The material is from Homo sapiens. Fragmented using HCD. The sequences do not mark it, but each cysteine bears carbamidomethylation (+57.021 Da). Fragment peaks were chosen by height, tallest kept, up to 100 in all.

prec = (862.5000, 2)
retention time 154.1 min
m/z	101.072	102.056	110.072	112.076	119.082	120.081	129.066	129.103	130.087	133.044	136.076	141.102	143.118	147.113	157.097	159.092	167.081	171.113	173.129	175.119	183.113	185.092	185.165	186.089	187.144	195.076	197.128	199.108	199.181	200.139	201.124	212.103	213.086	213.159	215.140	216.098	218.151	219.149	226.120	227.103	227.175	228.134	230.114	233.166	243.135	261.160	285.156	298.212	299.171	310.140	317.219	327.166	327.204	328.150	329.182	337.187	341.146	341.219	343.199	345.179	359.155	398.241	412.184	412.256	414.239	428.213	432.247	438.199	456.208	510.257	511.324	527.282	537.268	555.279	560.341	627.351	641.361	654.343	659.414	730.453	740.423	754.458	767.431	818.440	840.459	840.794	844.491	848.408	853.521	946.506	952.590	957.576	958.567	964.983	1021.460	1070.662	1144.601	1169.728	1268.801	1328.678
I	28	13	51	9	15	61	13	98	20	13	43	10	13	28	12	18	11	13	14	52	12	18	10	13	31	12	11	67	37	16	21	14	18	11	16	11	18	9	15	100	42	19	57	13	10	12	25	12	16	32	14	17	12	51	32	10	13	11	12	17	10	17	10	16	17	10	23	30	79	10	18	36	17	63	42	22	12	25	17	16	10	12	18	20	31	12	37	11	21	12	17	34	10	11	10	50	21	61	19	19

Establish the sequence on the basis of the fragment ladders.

Precursor m/z 862.5000 at 2+ works out to 1722.985 Da neutral mass.

The y-ion series, read from the C-terminus, with a start of 19.018 (water plus a proton):
y1 147.113: +128.095 = K
y2 218.151: +71.038 = A
y3 317.219: +99.068 = V
y4 432.247: +115.028 = D
y5 560.341: +128.094 = K
y6 659.414: +99.073 = V
y7 730.453: +71.039 = A
y8 844.491: +114.038 = N
y9 957.576: +113.085 = L/I
y10 1070.662: +113.086 = L/I
y11 1169.728: +99.066 = V
y12 1268.801: +99.073 = V
Subtract the last y ion from the whole peptide (MH+): 455.19 = a stretch that the mass alone does not identify

b series, read from the N-terminus, beginning at a proton (1.007):
b2 227.103: +226.096 = a gap that may be E + P (this step gives no order)
b3 328.150: +101.047 = T
b4 456.208: +128.058 = Q
b5 555.279: +99.071 = V
b6 654.343: +99.064 = V
b7 767.431: +113.088 = L/I

Reading, N- to C-terminus: [226.096]TQVVLLNAVKDVAK (unresolved stretches are given as masses). Read L as L or I.

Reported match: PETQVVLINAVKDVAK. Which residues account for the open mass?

- PE: calculated 226.095, observed 226.096
Total: 1722.988 Da calculated, 1722.985 Da from the precursor.

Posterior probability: 99%
What each peak is:
mz,ion
101.072,Imm-Q
102.056,Imm-E
129.103,y(1)-H2O+
130.087,y(1)-NH3+
147.113,y(1)+
199.108,a(2)+
200.139,y(2)-H2O+
201.124,y(2)-NH3+
218.151,y(2)+
227.103,b(2)+
285.156,internal-NAV
299.171,internal-INA
310.140,b(3)-H2O+
317.219,y(3)+
327.204,internal-QVV
328.150,b(3)+
329.182,internal-TQV
341.146,internal-ETQ-H2O
341.219,internal-LIN
343.199,internal-VKD
359.155,internal-ETQ
398.241,internal-INAV
412.256,internal-LINA
414.239,y(4)-H2O+
428.213,a(4)+
432.247,y(4)+
438.199,b(4)-H2O+
456.208,b(4)+
527.282,a(5)+
537.268,b(5)-H2O+
555.279,b(5)+
560.341,y(5)+
654.343,b(6)+
659.414,y(6)+
730.453,y(7)+
767.431,b(7)+
844.491,y(8)+
957.576,y(9)+
1070.662,y(10)+
1169.728,y(11)+
1268.801,y(12)+